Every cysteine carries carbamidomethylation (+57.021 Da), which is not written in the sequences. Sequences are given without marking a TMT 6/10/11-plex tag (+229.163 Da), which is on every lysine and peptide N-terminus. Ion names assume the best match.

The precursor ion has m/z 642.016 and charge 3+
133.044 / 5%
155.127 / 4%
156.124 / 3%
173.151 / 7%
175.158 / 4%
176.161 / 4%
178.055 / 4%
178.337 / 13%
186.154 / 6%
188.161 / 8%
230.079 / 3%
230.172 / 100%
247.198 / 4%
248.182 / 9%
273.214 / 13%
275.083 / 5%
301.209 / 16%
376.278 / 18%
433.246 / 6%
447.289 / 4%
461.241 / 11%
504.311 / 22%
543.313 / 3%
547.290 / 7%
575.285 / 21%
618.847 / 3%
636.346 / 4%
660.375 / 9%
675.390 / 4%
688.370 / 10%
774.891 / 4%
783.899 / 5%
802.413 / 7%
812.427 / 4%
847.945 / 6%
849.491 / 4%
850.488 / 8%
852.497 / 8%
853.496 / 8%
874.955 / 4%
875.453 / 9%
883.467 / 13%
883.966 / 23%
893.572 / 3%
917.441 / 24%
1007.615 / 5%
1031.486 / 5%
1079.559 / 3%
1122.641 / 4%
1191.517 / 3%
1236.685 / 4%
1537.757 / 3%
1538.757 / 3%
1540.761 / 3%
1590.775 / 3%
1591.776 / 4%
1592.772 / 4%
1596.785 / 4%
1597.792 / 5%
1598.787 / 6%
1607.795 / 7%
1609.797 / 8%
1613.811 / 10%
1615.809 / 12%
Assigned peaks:
376.278 y1
893.572 y3
447.289 y3++
1007.615 y4
504.311 y4++
1122.641 y5
1236.685 y6
618.847 y6++
675.390 y7++
812.427 y9++
301.209 b1
461.241 b2
575.285 b3
688.370 b4
802.413 b5
917.441 b6
1031.486 b7
1191.517 b8
774.891 b9++
273.214 a1
433.246 a2
547.290 a3
660.375 a4
636.346 precursor-NH3+++
133.044 C(cam) immonium
230.172 whole tag
Match: ACNLNDNCKK
Probability: 0.99
Modifications: only the fixed ones
Molecular formula: C71[13C]12H141N20[15N]3O24S2
Theoretical neutral mass: 1923.0275 Da
Intensity explained: 57%
Backbone bonds with an ion: 9 of 9
Order taken from the database: none

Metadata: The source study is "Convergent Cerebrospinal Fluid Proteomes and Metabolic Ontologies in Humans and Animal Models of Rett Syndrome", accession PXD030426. Species in the dataset: Homo sapiens and Rattus norvegicus. The peptides result from digestion with trypsin. Instrument = Orbitrap Fusion Lumos; fragmentation = HCD.